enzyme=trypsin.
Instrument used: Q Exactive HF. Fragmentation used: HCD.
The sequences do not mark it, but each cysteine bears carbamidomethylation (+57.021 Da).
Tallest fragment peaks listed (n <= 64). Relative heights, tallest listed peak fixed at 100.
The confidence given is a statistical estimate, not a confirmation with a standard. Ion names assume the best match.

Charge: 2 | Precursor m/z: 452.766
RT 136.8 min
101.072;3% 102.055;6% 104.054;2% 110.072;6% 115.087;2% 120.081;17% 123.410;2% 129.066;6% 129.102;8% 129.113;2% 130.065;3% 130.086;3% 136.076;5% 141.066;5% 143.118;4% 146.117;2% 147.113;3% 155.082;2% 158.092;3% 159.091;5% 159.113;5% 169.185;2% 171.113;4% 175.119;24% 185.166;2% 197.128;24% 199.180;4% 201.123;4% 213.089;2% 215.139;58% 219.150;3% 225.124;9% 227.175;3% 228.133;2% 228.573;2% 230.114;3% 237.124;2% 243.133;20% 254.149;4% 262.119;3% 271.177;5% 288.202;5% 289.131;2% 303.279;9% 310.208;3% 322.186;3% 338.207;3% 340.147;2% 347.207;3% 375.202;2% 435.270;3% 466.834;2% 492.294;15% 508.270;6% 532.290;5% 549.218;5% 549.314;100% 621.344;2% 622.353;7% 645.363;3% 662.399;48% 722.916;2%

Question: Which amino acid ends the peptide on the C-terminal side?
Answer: It is arginine (R).

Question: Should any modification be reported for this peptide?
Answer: None to report.

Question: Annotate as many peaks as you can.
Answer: 175.119 = y1 +R, 288.202 = y2 +L, 435.270 = y3 +F, 492.294 = y4 +G, 549.314 = y5 +G, 662.399 = y6 +L, 243.133 = b2 +EL, 158.092 = y1-NH3, 271.177 = y2-NH3, 532.290 = y5-NH3, 225.124 = b2-H2O, 338.207 = b3-H2O, 102.055 = a1, 215.139 = a2, 143.118 = int. LG-CO, 171.113 = int. LG, 199.180 = int. LL-CO, 227.175 = int. LL, 228.133 = int. LGG, 262.119 = int. GGF, 375.202 = int. LGGF, 120.081 = Imm-F, 129.113 = Imm-R

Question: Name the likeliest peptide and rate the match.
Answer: ELLGGFLR
Assignment confidence: 99%

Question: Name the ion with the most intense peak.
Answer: m/z 549.314 is y5: the last 5 residues (GGFLR), charge 1+.

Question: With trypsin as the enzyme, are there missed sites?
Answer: Count: 0.

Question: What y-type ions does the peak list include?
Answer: y1, y2, y3, y4, y5 and y6.

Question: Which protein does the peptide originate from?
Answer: Sorting nexin-32 (SNX32, Q86XE0), residues 176 to 183.